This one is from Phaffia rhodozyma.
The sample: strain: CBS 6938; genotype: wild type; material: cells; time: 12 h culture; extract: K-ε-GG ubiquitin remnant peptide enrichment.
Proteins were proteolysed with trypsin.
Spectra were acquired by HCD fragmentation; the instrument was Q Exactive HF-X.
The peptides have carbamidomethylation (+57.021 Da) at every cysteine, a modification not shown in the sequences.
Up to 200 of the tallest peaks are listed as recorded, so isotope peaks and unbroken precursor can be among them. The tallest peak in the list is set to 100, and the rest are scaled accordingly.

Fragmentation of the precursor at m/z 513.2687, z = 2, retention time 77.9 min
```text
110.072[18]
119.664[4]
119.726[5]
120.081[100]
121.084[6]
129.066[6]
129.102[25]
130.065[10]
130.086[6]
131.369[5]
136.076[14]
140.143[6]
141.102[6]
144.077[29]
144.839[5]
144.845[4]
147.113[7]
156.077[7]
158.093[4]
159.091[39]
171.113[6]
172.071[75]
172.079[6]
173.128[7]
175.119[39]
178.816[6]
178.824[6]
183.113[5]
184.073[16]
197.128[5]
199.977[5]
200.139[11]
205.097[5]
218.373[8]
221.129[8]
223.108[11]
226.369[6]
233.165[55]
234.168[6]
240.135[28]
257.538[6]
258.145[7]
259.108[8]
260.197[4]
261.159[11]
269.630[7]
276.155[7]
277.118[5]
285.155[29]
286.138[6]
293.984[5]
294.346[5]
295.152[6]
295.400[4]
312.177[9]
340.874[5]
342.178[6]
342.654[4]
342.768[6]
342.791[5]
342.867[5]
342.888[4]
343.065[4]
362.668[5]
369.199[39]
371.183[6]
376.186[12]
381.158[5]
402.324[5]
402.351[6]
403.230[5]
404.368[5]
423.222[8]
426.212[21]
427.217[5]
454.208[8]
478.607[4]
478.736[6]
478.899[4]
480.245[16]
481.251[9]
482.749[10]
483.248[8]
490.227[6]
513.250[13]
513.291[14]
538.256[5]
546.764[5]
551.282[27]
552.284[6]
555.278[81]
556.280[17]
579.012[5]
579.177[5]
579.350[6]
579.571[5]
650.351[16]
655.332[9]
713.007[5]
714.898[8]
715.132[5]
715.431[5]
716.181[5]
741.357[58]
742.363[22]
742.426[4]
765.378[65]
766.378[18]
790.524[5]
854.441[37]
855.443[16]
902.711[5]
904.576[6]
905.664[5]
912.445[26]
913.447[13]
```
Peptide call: IFDVAGFEK (0.99)
Modified residues: none
Mass error: -0.1 ppm
Explained intensity: 30%
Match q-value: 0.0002
Species: Phaffia rhodozyma
Precursor neutral mass: 1024.523 Da
Fragment ions:
| m/z | ion |
|---|---|
| 120.08 | imm. F |
| 121.08 | imm. F M+1 |
| 129.10 | y1-H2O |
| 130.09 | y1-NH3 |
| 147.11 | y1 |
| 233.17 | a2 |
| 234.17 | a2 M+1 |
| 258.15 | y2-H2O |
| 261.16 | b2 |
| 276.16 | y2 |
| 286.14 | internal DVA |
| 376.19 | b3 |
| 423.22 | y3 |
| 480.25 | y4 |
| 481.25 | y4 M+1 |
| 551.28 | y5 |
| 552.28 | y5 M+1 |
| 650.35 | y6 |
| 765.38 | y7 |
| 766.38 | y7 M+1 |
| 912.45 | y8 |
| 913.45 | y8 M+1 |